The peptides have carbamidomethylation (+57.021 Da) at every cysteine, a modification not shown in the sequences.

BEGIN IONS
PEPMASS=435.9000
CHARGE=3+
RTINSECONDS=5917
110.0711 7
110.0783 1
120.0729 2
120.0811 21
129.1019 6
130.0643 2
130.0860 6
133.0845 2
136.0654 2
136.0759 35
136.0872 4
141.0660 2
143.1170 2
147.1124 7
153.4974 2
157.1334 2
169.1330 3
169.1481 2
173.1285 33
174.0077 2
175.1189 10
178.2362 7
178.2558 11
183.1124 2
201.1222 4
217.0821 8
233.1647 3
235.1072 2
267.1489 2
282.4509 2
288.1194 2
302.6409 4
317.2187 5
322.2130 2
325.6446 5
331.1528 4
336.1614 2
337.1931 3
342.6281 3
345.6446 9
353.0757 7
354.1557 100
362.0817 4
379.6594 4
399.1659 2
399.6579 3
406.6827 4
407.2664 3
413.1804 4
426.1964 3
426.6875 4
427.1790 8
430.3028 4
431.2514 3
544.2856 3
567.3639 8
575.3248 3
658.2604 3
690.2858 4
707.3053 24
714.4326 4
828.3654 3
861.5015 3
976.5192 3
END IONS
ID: SLEDFFHIGLK
Probability correct: 99%
PTMs: none; Formula: C62H92N14O17; Theoretical neutral mass: 1304.6765 Da; Precursor error: +1.3 ppm; Matched intensity: 28%; Bonds covered: 8 of 10; Measured neutral mass: 1304.678 Da; Cleavage: one end was not made by the enzyme; Order taken from the database: S1-L2, G9-L10
Annotation:
147.1124 y1
317.2187 y3
430.3028 y4
567.3639 y5
714.4326 y6
861.5015 y7
431.2514 y7 2+
976.5192 y8
201.1222 b2
129.1019 y1-H2O
130.0860 y1-NH3
544.2856 y9-H2O 2+
183.1124 b2-H2O
427.1790 b4-H2O
173.1285 a2
110.0711 immonium H
120.0811 immonium F

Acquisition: organism=Moorella thermoacetica ATCC 39073. Experimental condition: strain: ATCC 39073. Cleavage enzyme: trypsin. Setup: Orbitrap Fusion Lumos, HCD.